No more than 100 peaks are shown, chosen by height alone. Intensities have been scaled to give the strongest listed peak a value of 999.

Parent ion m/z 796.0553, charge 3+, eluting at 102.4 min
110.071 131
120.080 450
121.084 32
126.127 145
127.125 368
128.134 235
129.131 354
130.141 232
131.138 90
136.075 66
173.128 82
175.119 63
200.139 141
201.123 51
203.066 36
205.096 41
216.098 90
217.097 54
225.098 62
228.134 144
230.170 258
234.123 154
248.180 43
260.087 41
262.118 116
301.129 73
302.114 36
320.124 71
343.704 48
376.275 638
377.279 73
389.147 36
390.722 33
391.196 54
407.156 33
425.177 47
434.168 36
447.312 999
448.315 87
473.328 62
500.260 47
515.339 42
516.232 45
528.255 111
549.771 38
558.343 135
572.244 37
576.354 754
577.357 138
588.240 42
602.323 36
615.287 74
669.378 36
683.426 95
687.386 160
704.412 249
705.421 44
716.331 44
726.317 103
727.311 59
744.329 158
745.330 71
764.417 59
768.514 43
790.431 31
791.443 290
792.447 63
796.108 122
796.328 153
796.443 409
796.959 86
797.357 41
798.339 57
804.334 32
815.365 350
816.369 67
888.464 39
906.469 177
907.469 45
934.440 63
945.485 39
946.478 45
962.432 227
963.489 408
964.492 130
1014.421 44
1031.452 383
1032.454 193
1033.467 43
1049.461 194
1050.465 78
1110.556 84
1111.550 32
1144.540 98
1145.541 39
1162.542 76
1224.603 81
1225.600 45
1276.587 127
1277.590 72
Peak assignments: 376.275 y1, 447.312 y2, 576.354 y3, 704.412 y4, 791.443 y5, 906.469 y6, 963.489 y7, 1110.556 y8, 1224.603 y9, 228.134 b2, 391.196 b3, 528.255 b4, 615.287 b5, 744.329 b6, 815.365 b7, 962.432 b8, 1049.461 b9, 1162.542 b10, 1276.587 b11, 558.343 y3-H2O, 687.386 y4-NH3, 343.704 y4-H2O++, 888.464 y6-H2O, 945.485 y7-H2O, 726.317 b6-H2O, 798.339 b7-NH3, 1031.452 b9-H2O, 516.232 b9-H2O++, 1144.540 b10-H2O, 200.139 a2, 500.260 a4, 716.331 a6, 934.440 a8, 173.128 int(SI-CO), 201.123 int(SI), 203.066 int(DS), 205.096 int(FG), 216.098 int(SQ), 225.098 int(HS), 234.123 int(NF-CO), 260.087 int(GDS), 262.118 int(NF), 301.129 int(YH), 320.124 int(FGD), 407.156 int(FGDS), 425.177 int(HSEA), 434.168 int(NFGD), 110.071 imm(H), 120.080 imm(F), 136.075 imm(Y), 230.170 cleaved tag, 126.127 tag reporter, 127.125 tag reporter, 128.134 tag reporter, 129.131 tag reporter, 130.141 tag reporter, 131.138 tag reporter, 121.084 imm(F) isotope, 377.279 y1 isotope, 448.315 y2 isotope, 577.357 y3 isotope, 705.421 y4 isotope, 745.330 b6 isotope, 792.447 y5 isotope, 816.369 b7 isotope, 907.469 y6 isotope, 964.492 y7 isotope, 1032.454 b9-H2O isotope, 1050.465 b9 isotope, 1111.550 y8 isotope, 1145.541 b10-H2O isotope, 1225.600 y9 isotope, 1277.590 b11 isotope
Peptide matches:
* NLYHSEAFSINFGDSQEAK(+229.16) - very strong
Modified residues: a TMT 6/10/11-plex tag on K19
Chemical formula: C103[13C]4H157N26[15N]O35
Monoisotopic mass: 2385.1440 Da
Mass error: +0.0 ppm
Cleavages seen: 17 of 18
Protein match: Serpin domain-containing protein (SERPINA4, A0ABI7Y024)
Observed mass: 2385.144 Da
Residues whose order the peaks leave open: N1-L2

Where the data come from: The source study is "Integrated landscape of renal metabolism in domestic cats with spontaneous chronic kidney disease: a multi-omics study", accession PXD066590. The sample under study is from Felis catus. The sample: material: kidney cortex. The protein sample was treated with trypsin for digestion. Run on Orbitrap Fusion Lumos.